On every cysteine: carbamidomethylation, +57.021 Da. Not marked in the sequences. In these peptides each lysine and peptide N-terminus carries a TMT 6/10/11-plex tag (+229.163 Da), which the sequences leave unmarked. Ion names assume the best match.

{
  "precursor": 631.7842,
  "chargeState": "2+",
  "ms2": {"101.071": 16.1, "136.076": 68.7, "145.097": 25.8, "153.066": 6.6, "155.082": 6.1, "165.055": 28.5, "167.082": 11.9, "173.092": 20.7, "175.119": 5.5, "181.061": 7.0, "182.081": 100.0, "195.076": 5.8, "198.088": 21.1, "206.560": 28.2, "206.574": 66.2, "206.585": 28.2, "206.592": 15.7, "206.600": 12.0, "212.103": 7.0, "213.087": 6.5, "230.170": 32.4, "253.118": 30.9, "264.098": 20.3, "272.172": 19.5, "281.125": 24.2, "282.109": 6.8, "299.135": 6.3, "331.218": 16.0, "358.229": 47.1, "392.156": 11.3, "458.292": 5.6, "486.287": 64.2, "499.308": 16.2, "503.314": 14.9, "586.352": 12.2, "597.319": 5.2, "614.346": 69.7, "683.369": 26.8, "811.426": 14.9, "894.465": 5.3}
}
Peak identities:
182.08 y1+ +Y
253.12 y2+ +A
358.23 b1+ +Q
486.29 b2+ +Q
614.35 b3+ +Q
597.32 b3-NH3+
683.37 b4-H3PO4+
811.43 b5-H3PO4+
458.29 a2+
586.35 a3+
145.10 int TA-CO
155.08 int TA-H2O
173.09 int TA
101.07 imm(Q)
136.08 imm(Y)
230.17 intact tag
Rank 1: QQQS(ph)QTAY, 90% or QQQSQT(ph)AY, 10%
These differ only in where the modification sits.
Formula: C47[13C]4H81N13[15N]O21P; Share of listed intensity explained: 58%; Residues whose order the peaks leave open: S4-T6

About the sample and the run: The sample was taken from Homo sapiens. Experimental condition: strain: MCF-7; material: cells; mixed conditions: estrogen; estrogen plus rapamycin. MS instrument: Q Exactive.